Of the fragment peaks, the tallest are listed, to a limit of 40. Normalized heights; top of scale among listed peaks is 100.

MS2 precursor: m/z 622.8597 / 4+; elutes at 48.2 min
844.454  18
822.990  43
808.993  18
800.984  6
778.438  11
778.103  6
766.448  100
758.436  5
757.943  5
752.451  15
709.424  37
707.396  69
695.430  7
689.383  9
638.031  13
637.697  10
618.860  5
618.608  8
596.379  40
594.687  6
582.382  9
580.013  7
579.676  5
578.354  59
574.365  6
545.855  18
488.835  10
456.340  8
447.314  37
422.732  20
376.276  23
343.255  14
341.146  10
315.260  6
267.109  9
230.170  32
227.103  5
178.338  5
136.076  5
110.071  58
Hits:
#1 [+229.1629]-IIYK[+229.1629]NTPENLHEMAK[+229.1629] - 0.99
Modified residues: a TMT 6/10/11-plex tag on the N-terminus, a TMT 6/10/11-plex tag on K4 and a TMT 6/10/11-plex tag on K15 | Formula: C104[13C]12H189N24[15N]3O30S | Monoisotopic mass: 2487.4128 Da | Intensity explained: 87% | Precursor neutral mass: 2487.410 Da | Order taken from the database: Y3-K4, P7-E8
Assignments: 110.071 Imm-H, 136.076 Imm-Y, 227.103 int. PE, 230.170 whole tag, 267.109 int. HE, 315.260 a1, 341.146 int. PEN, 343.255 b1, 376.276 y1, 422.732 y5²⁺, 447.314 y2, 456.340 b2, 488.835 b4²⁺, 545.855 b5²⁺, 578.354 y3, 594.687 b11³⁺, 596.379 b6²⁺, 618.608 prec-NH3⁴⁺, 618.860 prec-NH3⁴⁺ isotope, 637.697 b12³⁺, 638.031 b12³⁺ isotope, 689.383 y4-H2O, 707.396 y4, 709.424 b8²⁺, 757.943 b9-NH3²⁺, 766.448 b9²⁺, 822.990 b10²⁺, 844.454 y5

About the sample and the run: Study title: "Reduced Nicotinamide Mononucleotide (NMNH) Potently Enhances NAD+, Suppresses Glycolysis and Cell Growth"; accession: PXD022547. The sample derives from Homo sapiens. Sample conditions: material: cultured cells. Digestion of the proteins employed trypsin. Mass spectrometer: Orbitrap Fusion Lumos. Fragmentation method: HCD.